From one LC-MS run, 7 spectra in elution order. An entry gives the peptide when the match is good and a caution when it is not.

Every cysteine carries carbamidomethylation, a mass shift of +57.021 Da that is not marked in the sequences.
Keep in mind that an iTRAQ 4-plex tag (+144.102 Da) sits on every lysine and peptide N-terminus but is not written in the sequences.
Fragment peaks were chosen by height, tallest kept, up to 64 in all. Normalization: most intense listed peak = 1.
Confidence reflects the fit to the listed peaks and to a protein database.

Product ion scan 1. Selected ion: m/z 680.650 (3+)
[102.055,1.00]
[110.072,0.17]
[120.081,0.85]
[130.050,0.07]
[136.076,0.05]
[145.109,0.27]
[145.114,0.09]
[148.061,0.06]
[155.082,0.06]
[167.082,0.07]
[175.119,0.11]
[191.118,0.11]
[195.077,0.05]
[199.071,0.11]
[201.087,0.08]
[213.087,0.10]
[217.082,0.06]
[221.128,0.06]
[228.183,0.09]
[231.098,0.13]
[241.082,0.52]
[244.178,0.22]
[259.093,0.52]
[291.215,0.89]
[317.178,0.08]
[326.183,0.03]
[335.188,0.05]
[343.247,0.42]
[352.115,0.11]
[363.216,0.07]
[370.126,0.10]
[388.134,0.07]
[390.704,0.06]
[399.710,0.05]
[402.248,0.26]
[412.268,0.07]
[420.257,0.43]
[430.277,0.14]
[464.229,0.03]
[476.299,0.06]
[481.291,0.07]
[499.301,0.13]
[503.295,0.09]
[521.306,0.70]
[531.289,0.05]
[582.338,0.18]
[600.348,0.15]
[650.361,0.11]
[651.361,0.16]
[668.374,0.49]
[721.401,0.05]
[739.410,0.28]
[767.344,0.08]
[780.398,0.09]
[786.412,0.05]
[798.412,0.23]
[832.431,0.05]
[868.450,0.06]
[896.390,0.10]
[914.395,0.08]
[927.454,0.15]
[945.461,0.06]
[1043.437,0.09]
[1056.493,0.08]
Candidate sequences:
  VVSS[+79.9663]TSEEEEAFTEK: favoured
  VVSST[+79.9663]SEEEEAFTEK: outside chance
Taxon: Mus musculus
Annotation (best match): 291.215 (y1) | 420.257 (y2) | 521.306 (y3) | 668.374 (y4) | 739.410 (y5) | 868.450 (y6) | 244.178 (b1) | 343.247 (b2) | 430.277 (b3) | 914.395 (b7) | 1043.437 (b8) | 402.248 (y2-H2O) | 503.295 (y3-H2O) | 650.361 (y4-H2O) | 721.401 (y5-H2O) | 412.268 (b3-H2O) | 499.301 (b4-H3PO4) | 600.348 (b5-H3PO4) | 767.344 (b6-H2O) | 896.390 (b7-H2O) | 945.461 (b8-H3PO4) | 199.071 (SE-H2O internal) | 201.087 (EA internal) | 213.087 (TE-H2O internal) | 217.082 (SE internal) | 231.098 (TE internal) | 241.082 (EE-H2O internal) | 259.093 (EE internal) | 370.126 (EEE-H2O internal) | 388.134 (EEE internal) | 102.055 (Imm-E) | 120.081 (Imm-F) | 145.109 (whole tag)

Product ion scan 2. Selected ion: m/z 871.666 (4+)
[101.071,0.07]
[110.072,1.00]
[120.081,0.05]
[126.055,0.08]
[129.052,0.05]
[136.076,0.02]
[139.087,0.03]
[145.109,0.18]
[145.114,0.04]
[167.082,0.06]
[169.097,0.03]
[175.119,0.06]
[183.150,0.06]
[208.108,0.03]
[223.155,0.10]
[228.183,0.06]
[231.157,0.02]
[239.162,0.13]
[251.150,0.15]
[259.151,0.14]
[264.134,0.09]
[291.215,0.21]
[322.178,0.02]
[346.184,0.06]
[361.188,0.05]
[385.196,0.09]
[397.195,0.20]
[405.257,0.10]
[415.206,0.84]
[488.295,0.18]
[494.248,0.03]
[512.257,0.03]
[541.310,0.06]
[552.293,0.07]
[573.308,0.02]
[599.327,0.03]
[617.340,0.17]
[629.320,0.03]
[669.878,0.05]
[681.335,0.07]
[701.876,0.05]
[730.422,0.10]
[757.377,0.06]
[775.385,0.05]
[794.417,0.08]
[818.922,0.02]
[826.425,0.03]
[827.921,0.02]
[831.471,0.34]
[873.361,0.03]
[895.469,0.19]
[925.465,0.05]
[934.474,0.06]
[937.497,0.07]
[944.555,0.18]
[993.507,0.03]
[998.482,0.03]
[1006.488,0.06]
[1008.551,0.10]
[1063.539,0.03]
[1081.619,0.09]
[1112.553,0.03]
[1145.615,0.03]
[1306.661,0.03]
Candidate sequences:
  NSS[+79.9663]PPPS[+79.9663]PNKNNNAVDSGIHLTIEM[+15.9949]NK: probable
Modifications: phosphorylation on S3, phosphorylation on S7 and oxidation on M25
Bond coverage: 11 of 26
Taxon: Mus musculus
Annotation: 291.215 (y1) | 405.257 (y2) | 552.293 (y3) | 681.335 (y4) | 794.417 (y5) | 895.469 (y6) | 1008.551 (y7) | 1145.615 (y8) | 573.308 (y8 2+) | 701.876 (y11 2+) | 259.151 (b1) | 346.184 (b2) | 488.295 (y3-CH4SO) | 617.340 (y4-CH4SO) | 730.422 (y5-CH4SO) | 831.471 (y6-CH4SO) | 944.555 (y7-CH4SO) | 541.310 (y8-CH4SO 2+) | 669.878 (y11-CH4SO 2+) | 415.206 (b3-H3PO4) | 512.257 (b4-H3PO4) | 873.361 (b7-H3PO4) | 231.157 (a1) | 223.155 (IH-CO internal) | 251.150 (IH internal) | 826.425 (PNKNNN internal) | 110.072 (Imm-H) | 145.109 (whole tag)

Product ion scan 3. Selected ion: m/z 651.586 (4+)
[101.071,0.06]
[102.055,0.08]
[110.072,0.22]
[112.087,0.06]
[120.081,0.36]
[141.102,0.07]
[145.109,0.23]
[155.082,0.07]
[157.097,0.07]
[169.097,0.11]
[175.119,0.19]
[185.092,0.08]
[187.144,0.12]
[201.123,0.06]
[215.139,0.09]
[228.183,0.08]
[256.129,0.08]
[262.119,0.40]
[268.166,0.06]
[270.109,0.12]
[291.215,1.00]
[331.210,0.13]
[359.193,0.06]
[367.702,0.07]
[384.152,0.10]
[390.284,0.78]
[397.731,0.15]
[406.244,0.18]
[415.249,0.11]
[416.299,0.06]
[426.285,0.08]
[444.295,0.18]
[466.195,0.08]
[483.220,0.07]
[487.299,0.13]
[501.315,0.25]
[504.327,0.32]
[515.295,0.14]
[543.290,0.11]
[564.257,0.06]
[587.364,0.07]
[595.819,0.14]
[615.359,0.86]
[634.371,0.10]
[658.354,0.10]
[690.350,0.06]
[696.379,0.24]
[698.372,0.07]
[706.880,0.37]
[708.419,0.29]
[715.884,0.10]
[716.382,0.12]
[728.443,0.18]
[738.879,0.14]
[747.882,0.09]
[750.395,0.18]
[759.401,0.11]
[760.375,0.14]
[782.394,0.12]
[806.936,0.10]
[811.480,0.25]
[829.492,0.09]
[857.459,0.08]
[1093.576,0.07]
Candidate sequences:
  VSIGNITLSPAVSRHS[+79.9663]PVQM[+15.9949]NR: probable
  VSIGNITLSPAVS[+79.9663]RHSPVQM[+15.9949]NR: outside chance
  VSIGNITLS[+79.9663]PAVSRHSPVQM[+15.9949]NR: outside chance
Modifications: phosphorylation on S16 and oxidation on M20
Bond coverage: 9 of 21
Taxon: Mus musculus
Annotation (best match): 175.119 (y1) | 564.257 (y4) | 760.375 (y6) | 331.210 (b2) | 444.295 (b3) | 501.315 (b4) | 615.359 (b5) | 728.443 (b6) | 829.492 (b7) | 696.379 (y6-CH4SO) | 690.350 (y12-H3PO4 2+) | 738.879 (y13-H3PO4 2+) | 782.394 (y14-H3PO4 2+) | 426.285 (b3-H2O) | 811.480 (b7-H2O) | 416.299 (a3) | 587.364 (a5) | 256.129 (SPA internal) | 268.166 (PAV internal) | 101.071 (Imm-Q) | 110.072 (Imm-H) | 112.087 (Imm-R-NH3) | 145.109 (whole tag)

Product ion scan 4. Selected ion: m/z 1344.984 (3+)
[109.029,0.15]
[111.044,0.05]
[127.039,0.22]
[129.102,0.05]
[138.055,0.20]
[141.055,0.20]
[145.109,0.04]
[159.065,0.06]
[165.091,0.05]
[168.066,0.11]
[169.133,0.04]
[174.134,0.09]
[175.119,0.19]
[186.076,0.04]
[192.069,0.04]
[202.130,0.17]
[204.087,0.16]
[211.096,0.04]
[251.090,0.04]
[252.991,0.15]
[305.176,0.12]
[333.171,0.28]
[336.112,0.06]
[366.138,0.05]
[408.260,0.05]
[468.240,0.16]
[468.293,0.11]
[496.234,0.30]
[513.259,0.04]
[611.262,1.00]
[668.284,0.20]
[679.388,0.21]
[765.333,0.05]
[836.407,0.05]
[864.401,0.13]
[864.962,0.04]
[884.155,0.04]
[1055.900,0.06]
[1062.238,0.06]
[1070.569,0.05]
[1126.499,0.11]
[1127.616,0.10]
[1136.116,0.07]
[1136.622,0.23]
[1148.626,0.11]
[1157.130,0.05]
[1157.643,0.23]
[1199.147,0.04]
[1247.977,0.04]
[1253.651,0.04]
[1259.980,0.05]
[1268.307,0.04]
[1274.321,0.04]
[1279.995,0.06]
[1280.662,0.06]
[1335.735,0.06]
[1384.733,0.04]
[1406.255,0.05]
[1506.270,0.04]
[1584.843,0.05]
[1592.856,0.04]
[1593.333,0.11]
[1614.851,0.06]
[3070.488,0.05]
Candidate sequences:
  GMYDGPVFDLTTT[+79.9663]PKGGTPAGSTRGS[+79.9663]PTRPNPPVR: outside chance
  GMYDGPVFDLT[+79.9663]TTPKGGTPAGSTRGS[+79.9663]PTRPNPPVR: outside chance
  GMYDGPVFDLTTT[+79.9663]PKGGTPAGS[+79.9663]TRGSPTRPNPPVR: outside chance
  GMYDGPVFDLTTTPKGGT[+79.9663]PAGSTRGS[+79.9663]PTRPNPPVR: outside chance
Annotation (best match): 175.119 (y1) | 468.293 (y4) | 679.388 (y6) | 202.130 (b1) | 333.171 (b2) | 496.234 (b3) | 611.262 (b4) | 668.284 (b5) | 765.333 (b6) | 864.401 (b7) | 1126.499 (b9) | 864.962 (y17-H3PO4 2+) | 1157.130 (y22-H3PO4 2+) | 174.134 (a1) | 305.176 (a2) | 468.240 (a3) | 836.407 (a7) | 145.109 (whole tag)

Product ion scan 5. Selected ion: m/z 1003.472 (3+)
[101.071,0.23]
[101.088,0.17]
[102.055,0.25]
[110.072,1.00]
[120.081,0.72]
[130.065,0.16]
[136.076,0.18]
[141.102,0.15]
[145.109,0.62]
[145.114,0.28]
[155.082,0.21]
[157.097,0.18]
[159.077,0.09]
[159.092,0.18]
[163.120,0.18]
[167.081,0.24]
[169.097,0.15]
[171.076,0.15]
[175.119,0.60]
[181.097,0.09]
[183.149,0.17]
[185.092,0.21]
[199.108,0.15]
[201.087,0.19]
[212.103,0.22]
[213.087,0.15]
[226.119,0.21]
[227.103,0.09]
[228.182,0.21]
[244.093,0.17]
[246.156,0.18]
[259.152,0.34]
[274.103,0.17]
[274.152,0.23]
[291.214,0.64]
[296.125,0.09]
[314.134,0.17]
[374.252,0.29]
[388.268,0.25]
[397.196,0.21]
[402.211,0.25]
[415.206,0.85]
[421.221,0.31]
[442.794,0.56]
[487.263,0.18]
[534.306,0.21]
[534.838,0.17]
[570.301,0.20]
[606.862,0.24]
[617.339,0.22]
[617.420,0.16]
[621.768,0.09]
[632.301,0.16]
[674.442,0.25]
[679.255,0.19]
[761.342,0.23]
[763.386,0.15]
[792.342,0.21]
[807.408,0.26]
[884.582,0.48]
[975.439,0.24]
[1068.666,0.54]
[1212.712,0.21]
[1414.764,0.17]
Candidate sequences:
  NSS[+79.9663]PS[+79.9663]ISPNTSFASDGSPSPLGGIKR: uncertain
  NS[+79.9663]SPS[+79.9663]ISPNTSFASDGSPSPLGGIKR: outside chance
  NSS[+79.9663]PSIS[+79.9663]PNTSFASDGSPSPLGGIKR: outside chance
Taxon: Mus musculus
Annotation (best match): 175.119 (y1) | 617.420 (y4) | 674.442 (y5) | 884.582 (y7) | 442.794 (y7 2+) | 1068.666 (y9) | 534.838 (y9 2+) | 1212.712 (y11) | 606.862 (y11 2+) | 259.152 (b1) | 415.206 (b3-H3PO4) | 679.255 (b5-H3PO4) | 792.342 (b6-H3PO4) | 274.103 (ASD internal) | 120.081 (Imm-F) | 145.109 (whole tag)

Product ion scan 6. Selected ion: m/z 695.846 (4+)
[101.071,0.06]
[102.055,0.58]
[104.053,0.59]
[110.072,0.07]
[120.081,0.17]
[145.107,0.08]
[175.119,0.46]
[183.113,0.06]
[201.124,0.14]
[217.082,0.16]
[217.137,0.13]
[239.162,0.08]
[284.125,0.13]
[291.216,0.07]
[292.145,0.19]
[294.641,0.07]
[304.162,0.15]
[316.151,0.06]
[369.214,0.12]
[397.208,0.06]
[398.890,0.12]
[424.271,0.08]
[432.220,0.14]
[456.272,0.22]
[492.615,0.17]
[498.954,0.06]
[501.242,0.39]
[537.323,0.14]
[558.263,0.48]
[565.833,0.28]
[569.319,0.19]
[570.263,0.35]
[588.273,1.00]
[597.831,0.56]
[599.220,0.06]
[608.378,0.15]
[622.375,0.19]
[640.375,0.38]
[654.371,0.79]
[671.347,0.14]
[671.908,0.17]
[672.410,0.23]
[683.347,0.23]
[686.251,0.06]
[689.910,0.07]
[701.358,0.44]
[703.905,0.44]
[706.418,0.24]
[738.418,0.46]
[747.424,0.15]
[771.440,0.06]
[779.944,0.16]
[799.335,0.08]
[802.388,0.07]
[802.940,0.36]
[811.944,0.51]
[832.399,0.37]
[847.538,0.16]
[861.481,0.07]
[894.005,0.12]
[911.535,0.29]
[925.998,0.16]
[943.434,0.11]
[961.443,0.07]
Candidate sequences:
  M[+15.9949]LPKHPEGIVSEVEMLSS[+79.9663]QER: secure
Modifications: oxidation on M1 and phosphorylation on S18
Bond coverage: 16 of 20
Taxon: Mus musculus
Annotation: 175.119 (y1) | 304.162 (y2) | 432.220 (y3) | 599.220 (y4) | 686.251 (y5) | 799.335 (y6) | 292.145 (b1) | 911.535 (b5) | 456.272 (b5 2+) | 569.319 (b7 2+) | 597.831 (b8 2+) | 398.890 (b8 3+) | 654.371 (b9 2+) | 703.905 (b10 2+) | 747.424 (b11 2+) | 811.944 (b12 2+) | 861.481 (b13 2+) | 925.998 (b14 2+) | 501.242 (y4-H3PO4) | 588.273 (y5-H3PO4) | 294.641 (y5-H3PO4 2+) | 701.358 (y6-H3PO4) | 832.399 (y7-H3PO4) | 961.443 (y8-H3PO4) | 847.538 (b5-CH4SO) | 738.418 (b11-H2O 2+) | 802.940 (b12-H2O 2+) | 671.347 (parent-H3PO4 4+) | 183.113 (LS-H2O internal) | 201.124 (LS internal) | 217.082 (SE internal) | 284.125 (PEG internal) | 316.151 (VSE internal) | 397.208 (PEGI internal) | 101.071 (Imm-Q) | 102.055 (Imm-E) | 104.053 (Imm-M) | 110.072 (Imm-H)

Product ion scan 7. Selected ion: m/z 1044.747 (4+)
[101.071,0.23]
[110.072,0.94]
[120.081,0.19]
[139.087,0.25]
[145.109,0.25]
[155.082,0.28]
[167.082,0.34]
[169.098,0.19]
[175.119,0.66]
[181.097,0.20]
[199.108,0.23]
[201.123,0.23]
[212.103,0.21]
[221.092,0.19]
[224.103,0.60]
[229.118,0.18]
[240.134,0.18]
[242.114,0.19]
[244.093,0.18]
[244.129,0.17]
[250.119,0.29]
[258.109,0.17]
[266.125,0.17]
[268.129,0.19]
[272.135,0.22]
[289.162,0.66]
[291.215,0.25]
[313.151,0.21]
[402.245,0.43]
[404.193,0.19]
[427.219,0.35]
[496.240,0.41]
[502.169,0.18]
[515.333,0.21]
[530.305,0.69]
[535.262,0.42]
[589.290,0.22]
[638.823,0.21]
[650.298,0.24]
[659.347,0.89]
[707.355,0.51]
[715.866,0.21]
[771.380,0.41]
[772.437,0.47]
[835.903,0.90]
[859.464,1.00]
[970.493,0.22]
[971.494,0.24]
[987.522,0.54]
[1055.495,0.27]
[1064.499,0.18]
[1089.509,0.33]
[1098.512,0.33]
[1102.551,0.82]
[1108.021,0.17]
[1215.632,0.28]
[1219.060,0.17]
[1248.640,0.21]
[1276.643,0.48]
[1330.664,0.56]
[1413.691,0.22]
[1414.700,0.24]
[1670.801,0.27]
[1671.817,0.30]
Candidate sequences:
  FQDDRVTNGVHQEPNTGSS[+79.9663]PGSPTLDIDQSIEQLNR: uncertain
  FQDDRVTNGVHQEPNTGS[+79.9663]SPGSPTLDIDQSIEQLNR: outside chance
  FQDDRVTNGVHQEPNT[+79.9663]GSSPGSPTLDIDQSIEQLNR: outside chance
  FQDDRVTNGVHQEPNTGSSPGS[+79.9663]PTLDIDQSIEQLNR: outside chance
Taxon: Mus musculus
Annotation (best match): 175.119 (y1) | 289.162 (y2) | 402.245 (y3) | 530.305 (y4) | 659.347 (y5) | 772.437 (y6) | 859.464 (y7) | 987.522 (y8) | 1102.551 (y9) | 1215.632 (y10) | 1330.664 (y11) | 535.262 (b3) | 589.290 (b9 2+) | 1276.643 (b10) | 638.823 (b10 2+) | 1413.691 (b11) | 707.355 (b11 2+) | 771.380 (b12 2+) | 1670.801 (b13) | 835.903 (b13 2+) | 272.135 (y2-NH3) | 970.493 (y8-NH3) | 1055.495 (b18-NH3 2+) | 1098.512 (b19-H3PO4 2+) | 1219.060 (b22-H3PO4 2+) | 1248.640 (a10) | 155.082 (PG internal) | 181.097 (PT-H2O internal) | 199.108 (PT internal) | 201.123 (VT internal) | 212.103 (PN internal) | 224.103 (PGS-H2O internal) | 229.118 (LD internal) | 242.114 (PGS internal) | 244.093 (QD internal) | 258.109 (QE internal) | 266.125 (HQ internal) | 313.151 (PNT internal) | 427.219 (PTLD internal) | 101.071 (Imm-Q) | 110.072 (Imm-H) | 120.081 (Imm-F) | 145.109 (whole tag) | 971.494 (y8-NH3 13C) | 1414.700 (b11 13C) | 1671.817 (b13 13C)

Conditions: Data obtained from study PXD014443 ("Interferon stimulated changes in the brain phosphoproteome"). Taxonomy: Mus musculus. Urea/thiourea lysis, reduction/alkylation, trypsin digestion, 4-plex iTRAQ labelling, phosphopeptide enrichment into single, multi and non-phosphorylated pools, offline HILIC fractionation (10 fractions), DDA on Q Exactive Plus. Sample details: material: primary astrocytes; extract: singly phosphorylated peptides; fraction: 2. Digestion enzyme: trypsin.